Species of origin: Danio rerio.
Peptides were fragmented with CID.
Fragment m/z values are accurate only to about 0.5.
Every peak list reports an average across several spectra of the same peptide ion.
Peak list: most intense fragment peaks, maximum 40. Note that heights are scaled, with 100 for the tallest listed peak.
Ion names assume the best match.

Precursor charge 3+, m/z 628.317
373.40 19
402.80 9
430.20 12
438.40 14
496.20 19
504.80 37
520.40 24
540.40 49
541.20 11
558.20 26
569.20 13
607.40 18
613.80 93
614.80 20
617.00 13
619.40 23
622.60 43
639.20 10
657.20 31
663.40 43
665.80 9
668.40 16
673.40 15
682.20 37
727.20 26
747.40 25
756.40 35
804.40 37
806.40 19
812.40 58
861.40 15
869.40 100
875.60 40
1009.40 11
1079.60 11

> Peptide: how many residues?
16 amino acid residues.

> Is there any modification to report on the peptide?
Yes, record oxidation on M7.

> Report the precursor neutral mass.
(m/z − 1.00728) × 3 = 1881.929 Da.

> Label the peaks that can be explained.
373.40: y3 +LLK, 520.40: y4 +F, 619.40: y5 +V, 747.40: y6 +Q, 875.60: y7 +Q, 438.40: y7^2+, 1079.60: y9 +GF, 540.40: y9^2+, 613.80: y10^2+ +M[Oxidation], 663.40: y11^2+ +V, 430.20: b4, 558.20: b5 +Q, 657.20: b6 +V, 804.40: b7 +M[Oxidation], 861.40: b8 +G, 504.80: b9^2+ +F, 569.20: b10^2+ +Q, 682.20: b12^2+ +QV, 812.40: b14^2+ +FL, 869.40: b15^2+ +L, 639.20: b6-H2O, 673.40: b12-H2O^2+, 622.60: p-H2O^3+

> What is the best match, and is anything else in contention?
ADQDQVM[Oxidation]GFQQVFLLK
Certainty: 99%